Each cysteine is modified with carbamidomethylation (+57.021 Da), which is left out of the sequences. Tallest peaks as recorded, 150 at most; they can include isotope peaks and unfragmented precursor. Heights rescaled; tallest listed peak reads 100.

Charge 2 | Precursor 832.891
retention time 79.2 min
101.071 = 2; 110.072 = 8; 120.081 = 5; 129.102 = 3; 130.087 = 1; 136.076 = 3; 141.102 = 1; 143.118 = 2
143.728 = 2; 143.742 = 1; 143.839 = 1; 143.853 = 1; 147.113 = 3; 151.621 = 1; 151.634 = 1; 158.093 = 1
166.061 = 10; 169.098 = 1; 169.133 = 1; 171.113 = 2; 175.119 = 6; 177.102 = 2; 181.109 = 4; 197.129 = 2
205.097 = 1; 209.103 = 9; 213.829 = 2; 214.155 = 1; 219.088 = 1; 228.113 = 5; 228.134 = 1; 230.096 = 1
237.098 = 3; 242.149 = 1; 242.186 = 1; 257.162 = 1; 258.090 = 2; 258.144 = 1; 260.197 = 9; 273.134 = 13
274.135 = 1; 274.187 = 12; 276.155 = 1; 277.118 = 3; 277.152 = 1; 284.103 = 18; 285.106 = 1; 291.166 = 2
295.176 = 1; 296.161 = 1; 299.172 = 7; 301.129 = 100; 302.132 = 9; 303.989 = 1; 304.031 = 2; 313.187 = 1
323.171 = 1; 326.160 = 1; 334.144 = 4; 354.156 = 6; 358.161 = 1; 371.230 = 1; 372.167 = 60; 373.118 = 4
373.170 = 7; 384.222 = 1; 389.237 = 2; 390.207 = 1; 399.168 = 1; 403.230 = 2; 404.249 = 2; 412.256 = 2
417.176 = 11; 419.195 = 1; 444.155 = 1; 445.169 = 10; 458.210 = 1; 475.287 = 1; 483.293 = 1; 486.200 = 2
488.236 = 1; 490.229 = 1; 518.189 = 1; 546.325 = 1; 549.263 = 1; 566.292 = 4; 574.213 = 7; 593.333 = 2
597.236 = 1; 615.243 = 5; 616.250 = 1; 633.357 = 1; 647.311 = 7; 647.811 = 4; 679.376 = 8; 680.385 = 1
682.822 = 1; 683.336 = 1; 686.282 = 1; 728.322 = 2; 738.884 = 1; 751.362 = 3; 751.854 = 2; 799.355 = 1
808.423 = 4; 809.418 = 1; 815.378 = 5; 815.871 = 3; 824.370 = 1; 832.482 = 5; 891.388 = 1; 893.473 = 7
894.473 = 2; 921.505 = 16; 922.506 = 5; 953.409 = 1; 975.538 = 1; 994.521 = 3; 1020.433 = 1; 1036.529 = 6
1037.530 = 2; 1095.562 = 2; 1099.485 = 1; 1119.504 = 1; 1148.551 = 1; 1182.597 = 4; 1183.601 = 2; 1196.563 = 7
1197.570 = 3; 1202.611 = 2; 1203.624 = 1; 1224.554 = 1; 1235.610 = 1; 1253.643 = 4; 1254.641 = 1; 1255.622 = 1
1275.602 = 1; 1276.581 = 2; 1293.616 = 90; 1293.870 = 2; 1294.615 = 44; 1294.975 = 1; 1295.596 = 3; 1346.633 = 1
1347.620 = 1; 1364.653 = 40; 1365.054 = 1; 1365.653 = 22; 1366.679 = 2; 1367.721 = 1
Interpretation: YHAPCDLEIYEVR
Probability correct: 99%
Modified residues: only the fixed ones
Chemical formula: C74H109N19O23S
Explained intensity: 70%
Source protein: phosphatidylserine decarboxylase (psd, A0ABN0BDJ6)
Species: Helicobacter cinaedi
Residues whose order the peaks leave open: none
Annotated peaks:
110.072  H immonium
136.076  Y immonium
141.102  internal AP-CO
158.093  y1-NH3
169.098  internal AP
175.119  y1
181.109  internal HA-CO
209.103  internal HA
230.096  internal PC-CO
257.162  y2-NH3
258.090  internal PC
273.134  a2
274.135  a2 isotope
274.187  y2
301.129  b2
302.132  b2 isotope
354.156  b3-H2O
358.161  internal DLE
372.167  b3
373.118  internal PCD
373.170  b3 isotope
403.230  y3
444.155  internal APCD
486.200  internal PCDL
518.189  internal CDLE
549.263  y4-NH3
566.292  y4
615.243  internal PCDLE
616.250  internal PCDLE isotope
647.311  y10 2+
647.811  y10 2+ isotope
679.376  y5
680.385  y5 isotope
751.362  y12 2+
808.423  y6
824.370  precursor-NH3 2+
921.505  y7
922.506  y7 isotope
1036.529  y8
1037.530  y8 isotope
1099.485  b9
1196.563  y9
1197.570  y9 isotope
1275.602  y10-H2O
1276.581  y10-NH3
1293.616  y10
1294.615  y10 isotope
1346.633  y11-H2O
1347.620  y11-NH3
1364.653  y11
1365.653  y11 isotope
Likely interfering peptide: AVQLASTTPYSAAIGSK/2 at m/z 832.95, with y1 147.113, b2 171.113, y3 291.166, b3 299.172, y4 404.249, b4 412.256, y5 475.287, b5 483.293, y6 546.325, y7 633.357, y9 893.473, y10 994.521, y11 1095.562, y12 1182.597, y13 1253.643

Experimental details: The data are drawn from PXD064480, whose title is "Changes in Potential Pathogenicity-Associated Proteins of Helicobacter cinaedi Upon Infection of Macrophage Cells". Species of origin: Helicobacter cinaedi CCUG 18818 = ATCC BAA-847. Sample details: strain: ATCC BAA-847. The protein sample was treated with trypsin for digestion. The instrument was Q Exactive HF.